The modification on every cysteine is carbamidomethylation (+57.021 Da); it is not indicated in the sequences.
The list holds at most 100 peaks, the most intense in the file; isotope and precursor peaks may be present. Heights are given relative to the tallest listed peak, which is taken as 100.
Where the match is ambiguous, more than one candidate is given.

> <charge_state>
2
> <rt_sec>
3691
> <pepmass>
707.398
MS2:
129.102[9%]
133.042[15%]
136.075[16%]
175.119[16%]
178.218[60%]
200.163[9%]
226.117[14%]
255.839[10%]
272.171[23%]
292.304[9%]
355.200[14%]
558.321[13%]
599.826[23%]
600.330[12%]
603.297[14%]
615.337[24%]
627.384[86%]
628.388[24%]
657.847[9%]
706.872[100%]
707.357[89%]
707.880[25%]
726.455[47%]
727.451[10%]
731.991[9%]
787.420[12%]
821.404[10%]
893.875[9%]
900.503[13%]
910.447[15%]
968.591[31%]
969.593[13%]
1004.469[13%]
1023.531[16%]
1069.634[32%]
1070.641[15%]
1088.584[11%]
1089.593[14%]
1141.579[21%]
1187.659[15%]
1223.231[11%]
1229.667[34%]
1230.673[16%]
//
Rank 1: ALCTK(gg)VPELIR
Estimated confidence: 99%
Calculated mass: 1412.7810 Da
Share of listed intensity explained: 39%
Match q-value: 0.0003
Source protein: Apoptosis regulator BAX (BAX, Q07812)
Protein positions: 124-134
Protein's organism: Homo sapiens
Annotated peaks:
ion	m/z
immonium C(cam)	133.04
y1	175.12
internal-CTK(gg)V	603.30
y9 2+	615.34
y5	627.38
y5 isotope	628.39
y6	726.46
b6	787.42
y7	968.59
y7 isotope	969.59
y8	1069.63
y8 isotope	1070.64
y9	1229.67
y9 isotope	1230.67

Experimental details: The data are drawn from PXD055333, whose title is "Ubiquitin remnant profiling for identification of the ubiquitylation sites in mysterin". This one is from Homo sapiens. Conditions of this sample: strain: HEK293T; material: cells; genotype: mysterin RING finger and ATPase mutant (H4014N/K2426A/K2775A) overexpression; extract: K-ε-GG ubiquitin remnant peptide enrichment. The protease here was trypsin. The instrument was Orbitrap Fusion Lumos, and the fragmentation method was HCD.